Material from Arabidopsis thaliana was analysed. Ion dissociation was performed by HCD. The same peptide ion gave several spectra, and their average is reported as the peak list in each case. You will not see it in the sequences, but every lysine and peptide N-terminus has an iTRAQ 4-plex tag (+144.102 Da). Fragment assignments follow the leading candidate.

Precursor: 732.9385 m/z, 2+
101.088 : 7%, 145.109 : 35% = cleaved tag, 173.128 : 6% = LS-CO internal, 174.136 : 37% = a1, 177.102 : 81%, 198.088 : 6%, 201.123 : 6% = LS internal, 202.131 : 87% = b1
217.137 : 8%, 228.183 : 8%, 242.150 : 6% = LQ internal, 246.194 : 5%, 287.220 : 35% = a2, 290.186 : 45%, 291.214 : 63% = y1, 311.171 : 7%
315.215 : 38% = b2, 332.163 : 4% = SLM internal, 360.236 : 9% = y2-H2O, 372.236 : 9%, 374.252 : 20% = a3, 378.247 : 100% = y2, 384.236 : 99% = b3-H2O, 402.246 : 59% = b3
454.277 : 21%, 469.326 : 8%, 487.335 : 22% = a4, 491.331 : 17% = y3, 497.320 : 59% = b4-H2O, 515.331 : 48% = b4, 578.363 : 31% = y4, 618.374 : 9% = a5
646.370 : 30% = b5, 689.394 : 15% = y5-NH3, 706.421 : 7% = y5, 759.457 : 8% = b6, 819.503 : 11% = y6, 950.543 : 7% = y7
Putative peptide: GLSLMLQSISK 99%
Modified residues: only the fixed ones
Elemental formula: C59[13C]6H117N15[15N]2O18S
Bond coverage: 10 of 10
Source protein: Presequence protease 1, chloroplastic/mitochondrial (PREP1, Q9LJL3)
Location: 504-514
Species: Arabidopsis thaliana
Order taken from the database: none